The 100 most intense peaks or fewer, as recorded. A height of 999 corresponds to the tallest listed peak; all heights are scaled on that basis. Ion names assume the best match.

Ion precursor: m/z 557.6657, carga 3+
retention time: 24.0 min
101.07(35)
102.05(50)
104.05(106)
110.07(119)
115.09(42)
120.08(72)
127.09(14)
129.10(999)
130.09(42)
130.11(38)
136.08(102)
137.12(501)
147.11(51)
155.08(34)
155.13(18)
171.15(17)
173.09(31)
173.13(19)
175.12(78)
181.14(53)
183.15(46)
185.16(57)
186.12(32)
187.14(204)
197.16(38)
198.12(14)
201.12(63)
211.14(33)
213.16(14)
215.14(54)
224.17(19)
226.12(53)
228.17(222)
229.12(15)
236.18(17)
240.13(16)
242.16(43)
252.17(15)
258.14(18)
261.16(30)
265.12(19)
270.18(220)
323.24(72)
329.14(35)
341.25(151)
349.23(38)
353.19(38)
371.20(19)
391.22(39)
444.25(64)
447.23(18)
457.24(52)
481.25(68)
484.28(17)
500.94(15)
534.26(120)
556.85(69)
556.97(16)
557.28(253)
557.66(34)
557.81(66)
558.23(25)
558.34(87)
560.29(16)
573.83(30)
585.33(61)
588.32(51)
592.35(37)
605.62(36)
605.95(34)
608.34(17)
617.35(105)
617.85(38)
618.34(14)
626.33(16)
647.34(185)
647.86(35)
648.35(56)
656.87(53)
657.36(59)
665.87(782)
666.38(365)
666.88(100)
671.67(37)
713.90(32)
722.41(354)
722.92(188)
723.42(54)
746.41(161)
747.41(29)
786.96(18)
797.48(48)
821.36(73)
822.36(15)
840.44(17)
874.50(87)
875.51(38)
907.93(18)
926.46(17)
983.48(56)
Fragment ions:
ion	m/z
y1	175.12
b2-NH3	211.14
b2	228.17
b3-H2O	323.24
PSGS internal	329.14
b3	341.25
y13+++	444.25
y4	447.23
PSGSK internal	457.24
y5	534.26
y11++	573.83
PSGSKK internal	585.33
y12-H2O++	608.34
y12++	617.35
y12++ M+1	617.85
y6	647.34
y6 M+1	648.35
y13-H2O++	656.87
y13-NH3++	657.36
y13++	665.87
y13++ M+1	666.38
y13++ M+2	666.88
y14-NH3++	713.90
y14++	722.41
y14++ M+1	722.92
y14++ M+2	723.42
y7	746.41
b8	797.48
y8	874.50
y8 M+1	875.51
Ranked matches:
1. VKLPSGSKKVISSANR (99%)
Monoisotopic mass: 1669.9839 Da; Error: -5.2 ppm; Intensity explained: 44%; Bond coverage: 10 of 15; Protein match: Large ribosomal subunit protein uL2 (RPL8, P62917); Protein positions: 148-163; Precursor neutral mass: 1669.975 Da; Stretches of unproven order: V1-K2, G6-K8, S13-N15

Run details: In terms of species, the sample is from Homo sapiens. Sample conditions: material: cell lysate; method: SILAC, Q Exactive; silac pair: MCF-10A vs MCF-7. The peptides come from proteins digested with trypsin. For these spectra the fragmentation method was HCD.